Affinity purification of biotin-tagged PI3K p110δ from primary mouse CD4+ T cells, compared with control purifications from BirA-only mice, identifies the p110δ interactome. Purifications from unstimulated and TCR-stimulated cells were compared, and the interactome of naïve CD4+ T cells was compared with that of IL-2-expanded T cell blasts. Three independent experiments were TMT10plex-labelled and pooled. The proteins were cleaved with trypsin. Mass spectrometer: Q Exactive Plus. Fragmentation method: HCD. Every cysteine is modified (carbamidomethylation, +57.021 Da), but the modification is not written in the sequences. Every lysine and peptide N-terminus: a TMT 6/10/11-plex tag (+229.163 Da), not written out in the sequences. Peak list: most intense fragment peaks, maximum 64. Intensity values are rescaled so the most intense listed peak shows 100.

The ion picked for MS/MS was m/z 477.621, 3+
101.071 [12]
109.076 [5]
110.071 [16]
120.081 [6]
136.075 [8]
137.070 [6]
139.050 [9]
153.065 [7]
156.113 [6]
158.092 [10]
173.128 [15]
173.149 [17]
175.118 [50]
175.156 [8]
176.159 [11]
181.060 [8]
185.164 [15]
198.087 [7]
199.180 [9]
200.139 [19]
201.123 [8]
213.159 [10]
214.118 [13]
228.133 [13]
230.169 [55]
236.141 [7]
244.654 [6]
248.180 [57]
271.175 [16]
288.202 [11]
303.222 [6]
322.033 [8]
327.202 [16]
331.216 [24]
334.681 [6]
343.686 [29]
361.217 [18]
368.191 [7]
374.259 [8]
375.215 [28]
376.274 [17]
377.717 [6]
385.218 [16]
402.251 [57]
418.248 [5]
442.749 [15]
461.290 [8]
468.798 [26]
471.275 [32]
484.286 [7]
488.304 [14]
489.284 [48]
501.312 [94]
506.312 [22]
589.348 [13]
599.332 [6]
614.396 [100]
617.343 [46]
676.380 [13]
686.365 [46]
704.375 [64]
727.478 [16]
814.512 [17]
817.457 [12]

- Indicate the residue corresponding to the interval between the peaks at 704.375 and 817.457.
  Here the gap is 113.082, a match for leucine or isoleucine (L/I) with its residue mass of 113.084.

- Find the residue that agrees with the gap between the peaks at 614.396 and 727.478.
  Here the gap is 113.082, a match for leucine or isoleucine (L/I) with its residue mass of 113.084.

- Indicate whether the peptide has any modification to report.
  No, none to report.

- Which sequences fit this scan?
  1. TASQSLLVNLR [0.99]

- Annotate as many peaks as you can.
  y1 (175.118), y2 (288.202), y4 (501.312), y5 (614.396), y6 (727.478), y7 (814.512), b1 (331.216), b2 (402.251), b3 (489.284), b4 (617.343), b5 (704.375), b6 (817.457), y1-NH3 (158.092), y2-NH3 (271.175), y3-NH3 (385.218), y4-NH3 (484.286), b3-H2O (471.275), b4-H2O (599.332), b5-H2O (686.365), a1 (303.222), a2 (374.259), a3 (461.290), a4 (589.348), a5 (676.380), internal SL-CO (173.128), internal LV-CO (185.164), internal NL-CO (200.139), internal SL (201.123), internal LV (213.159), internal VN (214.118), internal NL (228.133), internal LVN (327.202), imm(Q) (101.071), cleaved tag (230.169)

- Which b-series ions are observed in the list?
  b1, b2, b3, b4, b5 and b6.

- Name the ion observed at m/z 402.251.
  You are looking at b2 at m/z 402.251, which corresponds to the first 2 residues (TA), charge 1+.